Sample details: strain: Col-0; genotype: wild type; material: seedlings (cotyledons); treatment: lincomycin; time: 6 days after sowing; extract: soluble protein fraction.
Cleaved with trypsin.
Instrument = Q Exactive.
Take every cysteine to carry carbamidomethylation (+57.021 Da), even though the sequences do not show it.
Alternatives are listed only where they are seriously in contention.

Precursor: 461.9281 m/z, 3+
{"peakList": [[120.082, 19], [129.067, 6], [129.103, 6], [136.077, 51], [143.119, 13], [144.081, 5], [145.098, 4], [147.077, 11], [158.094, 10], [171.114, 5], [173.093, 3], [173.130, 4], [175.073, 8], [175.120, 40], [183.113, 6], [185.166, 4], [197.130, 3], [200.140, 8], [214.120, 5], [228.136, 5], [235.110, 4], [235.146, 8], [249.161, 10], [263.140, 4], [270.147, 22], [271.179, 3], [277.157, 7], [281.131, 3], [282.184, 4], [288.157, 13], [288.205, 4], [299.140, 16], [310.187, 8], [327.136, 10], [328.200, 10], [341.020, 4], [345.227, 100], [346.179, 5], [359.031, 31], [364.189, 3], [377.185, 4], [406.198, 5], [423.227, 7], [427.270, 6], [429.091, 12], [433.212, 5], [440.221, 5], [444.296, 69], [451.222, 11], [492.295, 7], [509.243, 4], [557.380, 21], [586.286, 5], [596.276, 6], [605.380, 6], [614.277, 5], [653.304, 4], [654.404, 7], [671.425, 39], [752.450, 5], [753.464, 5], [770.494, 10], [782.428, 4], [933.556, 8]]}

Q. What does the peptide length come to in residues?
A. Peptide length = 12 residues.

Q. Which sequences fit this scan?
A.
1. SSLYYVNLVGIR: confident

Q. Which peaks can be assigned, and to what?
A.
175.12	y(1) +R
288.21	y(2) +I
345.23	y(3) +G
444.30	y(4) +V
557.38	y(5) +L
671.43	y(6) +N
770.49	y(7) +V
933.56	y(8) +Y
175.07	b(2) +SS
288.16	b(3) +L
451.22	b(4) +Y
158.09	y(1)-NH3
271.18	y(2)-NH3
328.20	y(3)-NH3
427.27	y(4)-NH3
654.40	y(6)-NH3
753.46	y(7)-NH3
270.15	b(3)-H2O
433.21	b(4)-H2O
596.28	b(5)-H2O
147.08	a(2)
423.23	a(4)
143.12	GI-CO internal
171.11	GI internal
200.14	NL-CO internal
214.12	VN internal
228.14	NL internal
235.15	YV-CO internal
249.16	LY-CO internal
263.14	YV internal
277.16	LY internal
299.14	YY-CO internal
327.14	YY internal
346.18	SLY-H2O internal
364.19	SLY internal
377.19	YVN internal
440.22	LYY internal
136.08	Imm-Y

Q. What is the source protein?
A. Peptidase A1 domain-containing protein (At3g54400, A0A384KZH7), residues 269 to 280; it is shared, with other genes numbering 1.

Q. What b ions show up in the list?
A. b2, b3 and b4.

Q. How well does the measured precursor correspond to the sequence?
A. Error in ppm: +4.8 (calculated m/z 461.9259).